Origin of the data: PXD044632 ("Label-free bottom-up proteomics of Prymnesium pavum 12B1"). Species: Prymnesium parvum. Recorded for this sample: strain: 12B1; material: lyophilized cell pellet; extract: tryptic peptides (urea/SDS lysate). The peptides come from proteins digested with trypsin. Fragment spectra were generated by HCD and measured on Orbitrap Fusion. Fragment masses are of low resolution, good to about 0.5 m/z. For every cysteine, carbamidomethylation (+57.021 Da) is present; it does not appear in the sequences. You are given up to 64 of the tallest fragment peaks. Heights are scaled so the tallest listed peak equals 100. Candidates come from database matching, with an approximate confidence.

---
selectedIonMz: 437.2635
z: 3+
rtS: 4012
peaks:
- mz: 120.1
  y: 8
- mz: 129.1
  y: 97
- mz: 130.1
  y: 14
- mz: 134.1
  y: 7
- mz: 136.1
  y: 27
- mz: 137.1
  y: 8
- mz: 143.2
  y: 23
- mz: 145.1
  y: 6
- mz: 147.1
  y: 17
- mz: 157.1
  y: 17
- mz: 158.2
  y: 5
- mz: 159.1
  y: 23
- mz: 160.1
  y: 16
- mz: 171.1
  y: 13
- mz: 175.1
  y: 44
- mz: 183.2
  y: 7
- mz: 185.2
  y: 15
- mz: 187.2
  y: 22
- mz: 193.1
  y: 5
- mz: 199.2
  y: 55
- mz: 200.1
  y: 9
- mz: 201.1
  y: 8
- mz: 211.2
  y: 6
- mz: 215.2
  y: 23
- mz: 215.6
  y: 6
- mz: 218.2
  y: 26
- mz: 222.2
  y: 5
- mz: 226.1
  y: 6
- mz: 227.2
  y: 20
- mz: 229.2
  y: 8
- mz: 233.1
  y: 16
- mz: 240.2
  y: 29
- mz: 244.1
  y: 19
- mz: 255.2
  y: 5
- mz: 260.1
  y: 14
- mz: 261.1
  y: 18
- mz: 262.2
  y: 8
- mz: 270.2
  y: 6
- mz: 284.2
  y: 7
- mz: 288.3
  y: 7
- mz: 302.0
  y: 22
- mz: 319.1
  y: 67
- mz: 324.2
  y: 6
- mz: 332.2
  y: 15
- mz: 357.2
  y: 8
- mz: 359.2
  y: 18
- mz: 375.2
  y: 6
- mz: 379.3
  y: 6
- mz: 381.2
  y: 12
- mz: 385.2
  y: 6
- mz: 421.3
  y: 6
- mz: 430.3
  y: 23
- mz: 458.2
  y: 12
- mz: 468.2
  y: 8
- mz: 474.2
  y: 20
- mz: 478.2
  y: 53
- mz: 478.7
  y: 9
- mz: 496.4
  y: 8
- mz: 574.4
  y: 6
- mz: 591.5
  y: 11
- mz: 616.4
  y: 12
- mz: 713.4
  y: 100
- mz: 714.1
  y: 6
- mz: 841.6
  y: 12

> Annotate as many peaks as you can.
175.1 y1 +R
359.2 y3 +LA
430.3 y4 +A
215.6 y4²⁺
616.4 y6 +AD
713.4 y7 +P
357.2 y7²⁺
841.6 y8 +K
421.3 y8²⁺
227.2 b2 +LL
157.1 y1-H2O
229.2 y2-NH3
199.2 a2

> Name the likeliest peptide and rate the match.
LLLEKPADALAR - 0.99

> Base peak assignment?
Ion: y7. m/z: 713.4. Corresponds to the last 7 residues (PADALAR), charge 1+.

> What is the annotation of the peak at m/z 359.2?
m/z 359.2, ion y3, the last 3 residues (LAR), charge 1+.

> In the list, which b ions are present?
b2.

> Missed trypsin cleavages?
No missed sites.